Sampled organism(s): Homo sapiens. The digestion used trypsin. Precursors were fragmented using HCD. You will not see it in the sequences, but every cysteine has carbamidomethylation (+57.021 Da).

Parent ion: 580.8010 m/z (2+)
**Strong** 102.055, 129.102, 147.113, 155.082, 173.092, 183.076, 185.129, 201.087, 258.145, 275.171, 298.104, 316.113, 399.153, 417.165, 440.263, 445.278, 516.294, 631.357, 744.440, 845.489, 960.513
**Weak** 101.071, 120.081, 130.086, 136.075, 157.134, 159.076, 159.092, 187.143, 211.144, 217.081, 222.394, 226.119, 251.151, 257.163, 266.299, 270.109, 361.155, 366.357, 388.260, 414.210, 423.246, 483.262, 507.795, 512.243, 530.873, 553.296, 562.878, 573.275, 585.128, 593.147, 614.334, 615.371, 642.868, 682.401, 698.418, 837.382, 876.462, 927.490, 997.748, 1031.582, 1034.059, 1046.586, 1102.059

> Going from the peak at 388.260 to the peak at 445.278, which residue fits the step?
With a residue mass of 57.021, glycine (G) matches the gap of 57.018.

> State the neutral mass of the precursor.
Neutral mass = 2 × (m/z − 1.00728) = 1159.587 Da.

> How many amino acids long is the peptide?
A total of 10 residues.

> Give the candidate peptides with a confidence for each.
[Acetyl]-SADTLWGIQK
Chance of being right: 99%

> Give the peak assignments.
101.071 [imm(Q)], 102.055 [a1], 129.102 [y1-H2O], 130.086 [y1-NH3], 147.113 [y1], 159.092 [imm(W)], 173.092 [a2], 183.076 [b2-H2O], 201.087 [b2], 217.081 [int DT], 257.163 [y2-H2O], 258.145 [y2-NH3], 275.171 [y2], 298.104 [b3-H2O], 316.113 [b3], 388.260 [y3], 399.153 [b4-H2O], 417.165 [b4], 423.246 [y7 2+], 445.278 [y4], 614.334 [y5-NH3], 631.357 [y5], 744.440 [y6], 845.489 [y7], 960.513 [y8]

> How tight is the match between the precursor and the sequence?
Referenced to the computed m/z of 580.8009, the error is +0.1 ppm.

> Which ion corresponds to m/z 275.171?
m/z: 275.171 | Ion: y2 | Description: the last 2 residues (QK), charge 1+